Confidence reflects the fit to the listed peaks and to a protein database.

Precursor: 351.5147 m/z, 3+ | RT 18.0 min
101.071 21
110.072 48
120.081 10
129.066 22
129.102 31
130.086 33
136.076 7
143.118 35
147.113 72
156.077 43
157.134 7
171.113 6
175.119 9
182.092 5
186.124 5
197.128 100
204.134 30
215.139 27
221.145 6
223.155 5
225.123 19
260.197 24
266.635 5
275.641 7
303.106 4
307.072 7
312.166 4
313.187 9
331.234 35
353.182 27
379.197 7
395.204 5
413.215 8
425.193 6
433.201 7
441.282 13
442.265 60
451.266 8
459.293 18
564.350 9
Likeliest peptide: AVQGFHTGVH
Est. probability: 0.85
Lower-ranked matches: something else (prob. 0.15)
Mods: none | Theoretical neutral mass: 1051.5199 Da | Mass error: +2.2 ppm | Cleavages seen: 5 of 9 | From protein: Suprabasin (SBSN, Q6UWP8) | Organism: Homo sapiens | Precursor neutral mass: 1051.522 Da | Peptide ends: one end was not made by the enzyme | Order not fixed by the main ion series: A1-V2, Q3-F5, G8-V9
Ions assigned: {"y1": 156.077, "y3": 312.166, "y4": 413.215, "y5^2": 275.641, "b2": 171.113, "y4-18": 395.204, "y5-18^2": 266.635, "y8-17^2": 433.201, "a2": 143.118, "immonium Q": 101.071, "immonium H": 110.072, "immonium F": 120.081}

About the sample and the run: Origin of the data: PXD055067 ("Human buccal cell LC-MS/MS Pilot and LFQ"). The sample analysed here came from Homo sapiens. The sample: material: buccal epithelial cells; clinical group: healthy control. The protease used was trypsin. Fragmentation was carried out by HCD, with Q Exactive HF-X as the instrument.